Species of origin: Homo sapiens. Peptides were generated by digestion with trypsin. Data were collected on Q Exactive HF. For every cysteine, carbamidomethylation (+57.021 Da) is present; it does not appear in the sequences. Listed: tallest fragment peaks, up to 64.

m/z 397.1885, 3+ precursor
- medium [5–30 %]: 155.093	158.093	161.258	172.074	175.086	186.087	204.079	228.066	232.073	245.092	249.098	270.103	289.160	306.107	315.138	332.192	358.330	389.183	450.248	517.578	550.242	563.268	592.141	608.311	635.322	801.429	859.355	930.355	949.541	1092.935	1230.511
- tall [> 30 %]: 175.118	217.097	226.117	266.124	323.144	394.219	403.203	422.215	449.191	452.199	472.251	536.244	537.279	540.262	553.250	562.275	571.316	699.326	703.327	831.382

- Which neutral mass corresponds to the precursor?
  The calculation (m/z − 1.00728) × 3 returns 1188.544 Da.

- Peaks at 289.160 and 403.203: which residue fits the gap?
  The separation is 114.043, consistent with asparagine (N) at residue mass 114.043.

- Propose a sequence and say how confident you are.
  {"FNPQYHNNR": "99%"}

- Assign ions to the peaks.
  {"y(1)": 175.118, "y(2)": 289.160, "y(3)": 403.203, "y(4)": 540.262, "y(5)": 703.327, "y(6)": 831.382, "y(1)-NH3": 158.093, "b(2)-NH3": 245.092, "PQY internal": 389.183}

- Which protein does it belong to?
  SPATS2-like protein (SPATS2L, Q9NUQ6), residues 437 to 445.